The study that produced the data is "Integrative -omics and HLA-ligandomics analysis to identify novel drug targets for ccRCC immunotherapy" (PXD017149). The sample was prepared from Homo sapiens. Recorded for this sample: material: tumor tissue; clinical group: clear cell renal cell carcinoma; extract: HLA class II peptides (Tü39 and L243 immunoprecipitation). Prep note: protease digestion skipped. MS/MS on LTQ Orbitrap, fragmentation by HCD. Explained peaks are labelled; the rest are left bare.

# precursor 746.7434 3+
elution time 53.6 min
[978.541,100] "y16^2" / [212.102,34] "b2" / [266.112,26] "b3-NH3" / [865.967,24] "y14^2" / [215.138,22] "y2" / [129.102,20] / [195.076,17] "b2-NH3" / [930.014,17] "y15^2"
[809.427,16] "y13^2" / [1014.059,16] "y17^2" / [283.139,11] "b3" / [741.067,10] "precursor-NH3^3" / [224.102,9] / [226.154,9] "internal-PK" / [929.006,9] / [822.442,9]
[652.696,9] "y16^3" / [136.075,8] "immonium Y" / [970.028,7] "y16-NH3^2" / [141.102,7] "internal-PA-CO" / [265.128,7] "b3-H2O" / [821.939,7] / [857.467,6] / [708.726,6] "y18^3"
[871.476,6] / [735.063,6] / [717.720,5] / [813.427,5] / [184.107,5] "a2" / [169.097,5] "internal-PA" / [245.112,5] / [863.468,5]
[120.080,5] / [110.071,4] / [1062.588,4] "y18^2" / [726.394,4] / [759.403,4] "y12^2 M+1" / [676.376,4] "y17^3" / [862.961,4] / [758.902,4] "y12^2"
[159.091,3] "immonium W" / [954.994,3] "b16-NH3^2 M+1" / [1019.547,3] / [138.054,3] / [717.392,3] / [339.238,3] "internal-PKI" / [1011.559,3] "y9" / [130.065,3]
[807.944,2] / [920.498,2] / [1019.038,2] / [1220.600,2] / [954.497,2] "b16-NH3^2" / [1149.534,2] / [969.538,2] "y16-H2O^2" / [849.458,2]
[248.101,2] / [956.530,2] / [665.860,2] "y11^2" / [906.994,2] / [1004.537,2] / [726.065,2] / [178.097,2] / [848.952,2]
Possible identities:
1. NPAPKITWYRNGQRLEVPV, high
Mods: none; Theoretical neutral mass: 2237.2069 Da; Backbone bonds with an ion: 10 of 18; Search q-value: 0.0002; Protein: Basal cell adhesion molecule (BCAM, P50895); Residues: 178-196; Neutral mass: 2237.208 Da; Order taken from the database: Y9-R10, N11-V17, P18-V19